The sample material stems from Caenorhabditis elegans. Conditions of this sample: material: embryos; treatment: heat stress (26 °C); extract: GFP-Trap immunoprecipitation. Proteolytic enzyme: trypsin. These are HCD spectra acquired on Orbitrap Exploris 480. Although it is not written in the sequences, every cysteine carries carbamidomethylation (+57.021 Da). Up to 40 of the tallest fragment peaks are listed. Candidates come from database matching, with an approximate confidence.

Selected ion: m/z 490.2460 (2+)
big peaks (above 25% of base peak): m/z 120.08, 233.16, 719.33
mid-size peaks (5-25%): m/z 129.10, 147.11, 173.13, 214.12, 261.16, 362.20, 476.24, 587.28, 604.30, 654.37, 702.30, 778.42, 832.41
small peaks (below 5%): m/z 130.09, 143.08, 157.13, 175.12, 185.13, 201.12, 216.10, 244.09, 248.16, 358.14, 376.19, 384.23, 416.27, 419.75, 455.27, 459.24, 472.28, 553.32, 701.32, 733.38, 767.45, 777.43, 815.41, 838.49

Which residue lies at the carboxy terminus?
Lysine, K.

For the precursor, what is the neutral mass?
Result 978.477 Da; calc: (m/z − 1.00728) × 2.

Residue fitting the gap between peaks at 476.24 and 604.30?
Between the peaks lies a gap of 128.06, matching glutamine (Q), for which the residue mass is 128.06.

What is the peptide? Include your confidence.
FLDQNTNK
Estimated confidence: confident, 99%

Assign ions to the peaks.
147.11 y1; 362.20 y3; 476.24 y4; 604.30 y5; 832.41 y7; 261.16 b2; 376.19 b3; 719.33 b6; 129.10 y1-H2O; 130.09 y1-NH3; 587.28 y5-NH3; 701.32 b6-H2O; 702.30 b6-NH3; 233.16 a2; 216.10 internal NT; 244.09 internal DQ; 120.08 immonium F

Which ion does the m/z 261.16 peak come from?
For m/z 261.16, the assignment is b2: the first 2 residues (FL), charge 1+.